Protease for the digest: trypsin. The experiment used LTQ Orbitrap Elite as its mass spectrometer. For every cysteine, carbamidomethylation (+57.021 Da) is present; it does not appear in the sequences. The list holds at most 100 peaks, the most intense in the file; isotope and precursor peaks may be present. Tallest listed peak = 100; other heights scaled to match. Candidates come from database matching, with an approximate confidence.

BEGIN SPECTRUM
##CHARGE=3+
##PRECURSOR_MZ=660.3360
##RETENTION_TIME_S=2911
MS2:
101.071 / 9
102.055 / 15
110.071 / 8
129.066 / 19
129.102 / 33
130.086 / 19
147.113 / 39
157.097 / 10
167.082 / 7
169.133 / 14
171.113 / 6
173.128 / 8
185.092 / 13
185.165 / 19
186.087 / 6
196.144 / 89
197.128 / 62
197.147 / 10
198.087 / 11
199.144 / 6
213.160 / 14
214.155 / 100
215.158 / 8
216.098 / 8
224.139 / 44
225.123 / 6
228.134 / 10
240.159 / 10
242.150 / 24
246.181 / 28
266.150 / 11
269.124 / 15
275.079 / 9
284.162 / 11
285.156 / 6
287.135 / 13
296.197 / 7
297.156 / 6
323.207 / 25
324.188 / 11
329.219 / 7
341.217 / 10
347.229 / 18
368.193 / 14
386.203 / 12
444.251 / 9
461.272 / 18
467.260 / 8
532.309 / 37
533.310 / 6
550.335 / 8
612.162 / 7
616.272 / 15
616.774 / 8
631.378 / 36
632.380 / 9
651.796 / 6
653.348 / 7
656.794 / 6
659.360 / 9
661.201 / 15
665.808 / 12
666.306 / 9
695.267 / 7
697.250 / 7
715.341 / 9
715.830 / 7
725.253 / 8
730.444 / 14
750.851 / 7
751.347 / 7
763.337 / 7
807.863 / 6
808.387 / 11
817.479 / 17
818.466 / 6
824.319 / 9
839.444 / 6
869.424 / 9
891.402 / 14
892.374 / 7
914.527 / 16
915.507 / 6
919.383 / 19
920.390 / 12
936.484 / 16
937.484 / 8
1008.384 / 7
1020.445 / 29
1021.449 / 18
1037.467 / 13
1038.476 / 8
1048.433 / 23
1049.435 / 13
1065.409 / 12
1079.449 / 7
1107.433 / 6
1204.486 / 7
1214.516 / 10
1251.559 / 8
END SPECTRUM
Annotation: 101.071 a1; 102.055 E immonium; 129.102 y1-H2O; 130.086 y1-NH3; 147.113 y1; 157.097 int. PS-CO; 167.082 int. PS-H2O; 171.113 int. VA; 185.092 int. PS; 185.165 int. IV-CO; 186.087 int. AN; 198.087 int. NT-H2O; 199.144 int. VV; 213.160 int. IV; 214.155 a2; 215.158 a2 13C; 216.098 int. NT; 224.139 b2-H2O; 225.123 b2-NH3; 228.134 int. LN; 242.150 b2; 246.181 y2; 266.150 int. PSV-H2O; 269.124 int. ANT-H2O; 275.079 int. NC; 284.162 int. PSV; 285.156 int. VAN; 287.135 int. ANT; 323.207 b3-H2O; 324.188 b3-NH3; 329.219 y3-H2O; 341.217 b3; 347.229 y3; 386.203 int. VANT; 444.251 y4-NH3; 461.272 y4; 532.309 y5; 533.310 y5 13C; 550.335 b5-H2O; 631.378 y6; 632.380 y6 13C; 730.444 y7; 817.479 y8; 869.424 y16++; 914.527 y9; 1048.433 b9-NH3; 1049.435 b9-NH3 13C
Sequence: QIVLNCGEEPSVVANTVK with a sodium ion in place of a proton (+21.982 Da); the site is not settled
Confidence: very likely